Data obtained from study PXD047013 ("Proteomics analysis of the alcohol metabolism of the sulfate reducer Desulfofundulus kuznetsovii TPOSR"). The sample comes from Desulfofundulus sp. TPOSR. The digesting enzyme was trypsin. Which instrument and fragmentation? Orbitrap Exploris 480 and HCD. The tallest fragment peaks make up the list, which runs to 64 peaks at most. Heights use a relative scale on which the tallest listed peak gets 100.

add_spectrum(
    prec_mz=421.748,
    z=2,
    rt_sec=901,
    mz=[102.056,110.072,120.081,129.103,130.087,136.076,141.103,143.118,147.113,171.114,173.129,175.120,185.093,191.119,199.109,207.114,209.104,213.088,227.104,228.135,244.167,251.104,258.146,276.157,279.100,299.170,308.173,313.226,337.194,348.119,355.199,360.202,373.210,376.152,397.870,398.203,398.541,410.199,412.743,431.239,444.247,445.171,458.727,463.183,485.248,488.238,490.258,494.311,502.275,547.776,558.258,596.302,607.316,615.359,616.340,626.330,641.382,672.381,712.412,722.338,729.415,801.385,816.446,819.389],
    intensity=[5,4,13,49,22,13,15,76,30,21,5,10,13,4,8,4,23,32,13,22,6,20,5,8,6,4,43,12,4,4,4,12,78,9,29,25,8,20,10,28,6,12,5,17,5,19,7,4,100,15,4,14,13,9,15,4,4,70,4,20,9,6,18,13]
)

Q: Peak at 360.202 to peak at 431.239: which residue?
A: Between the peaks lies a gap of 71.037, matching alanine (A), for which the residue mass is 71.037.

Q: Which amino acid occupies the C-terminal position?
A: Residue: arginine (R).

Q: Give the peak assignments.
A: 175.120 y1, 360.202 y3, 431.239 y4, 502.275 y5, 615.359 y6, 672.381 y7, 171.114 b2, 228.135 b3, 485.248 y5-NH3, 143.118 a2, 412.743 precursor-H2O 2+

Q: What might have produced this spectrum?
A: GLGIAAGQR
ID confidence: 99%
Likely also present: APDYSIKDPEK, 3+, precursor 421.55. Ions: 147.113 y1, 276.157 y2, 373.210 y3, 488.238 y4, 729.415 y6, 816.446 y7